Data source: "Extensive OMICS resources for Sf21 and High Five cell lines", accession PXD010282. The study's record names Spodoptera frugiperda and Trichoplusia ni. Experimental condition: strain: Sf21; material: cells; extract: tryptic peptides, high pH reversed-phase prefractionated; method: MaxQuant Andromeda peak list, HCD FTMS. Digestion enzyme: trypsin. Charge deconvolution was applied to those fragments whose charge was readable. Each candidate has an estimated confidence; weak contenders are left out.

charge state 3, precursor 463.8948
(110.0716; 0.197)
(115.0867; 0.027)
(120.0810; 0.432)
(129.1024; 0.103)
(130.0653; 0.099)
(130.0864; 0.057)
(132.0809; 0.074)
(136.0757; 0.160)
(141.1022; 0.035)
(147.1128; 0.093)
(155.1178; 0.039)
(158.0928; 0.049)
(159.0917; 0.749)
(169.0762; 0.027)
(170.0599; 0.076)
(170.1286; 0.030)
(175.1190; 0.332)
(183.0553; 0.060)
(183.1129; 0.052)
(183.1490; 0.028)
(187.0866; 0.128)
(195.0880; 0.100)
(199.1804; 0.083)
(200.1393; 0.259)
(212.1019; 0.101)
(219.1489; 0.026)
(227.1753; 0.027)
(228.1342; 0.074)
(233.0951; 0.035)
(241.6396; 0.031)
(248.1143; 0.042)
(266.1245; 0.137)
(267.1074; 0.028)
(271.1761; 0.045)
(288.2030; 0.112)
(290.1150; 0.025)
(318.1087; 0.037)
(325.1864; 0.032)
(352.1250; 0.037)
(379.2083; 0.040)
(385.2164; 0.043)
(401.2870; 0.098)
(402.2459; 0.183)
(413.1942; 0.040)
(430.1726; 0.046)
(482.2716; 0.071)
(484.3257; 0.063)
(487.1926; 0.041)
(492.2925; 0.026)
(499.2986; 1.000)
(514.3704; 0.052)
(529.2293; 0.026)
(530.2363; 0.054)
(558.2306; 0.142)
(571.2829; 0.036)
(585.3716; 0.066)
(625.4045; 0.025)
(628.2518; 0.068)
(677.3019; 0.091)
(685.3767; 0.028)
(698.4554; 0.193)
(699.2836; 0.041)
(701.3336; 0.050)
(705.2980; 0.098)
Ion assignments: 499.2986 is y4, 159.0917 is imm(W), 120.0810 is imm(F), 175.1190 is y1, 200.1393 is internal-NL-28, 110.0716 is imm(H), 402.2459 is y3, 136.0757 is imm(Y), 558.2306 is b5, 266.1245 is internal-HGA, 288.2030 is y2, 212.1019 is internal-PN, 195.0880 is internal-HG, 705.2980 is b6, 677.3019 is a6, 228.1342 is internal-NL, 482.2716 is y4-17, 530.2363 is a5, 158.0928 is y1-17, 430.1726 is b3, 271.1761 is y2-17, 385.2164 is y3-17, 487.1926 is b4, 413.1942 is internal-HGAF, 325.1864 is internal-PNL, 241.6396 is y4-17(2+), 685.3767 is y5, 267.1074 is internal-EH
Best match: YEHGAFWPNLR [0.99]
PTMs: none | Elemental formula: C66H88N18O16 | Error: +0.0 ppm | Share of listed intensity explained: 70% | Cleavages seen: 8 of 10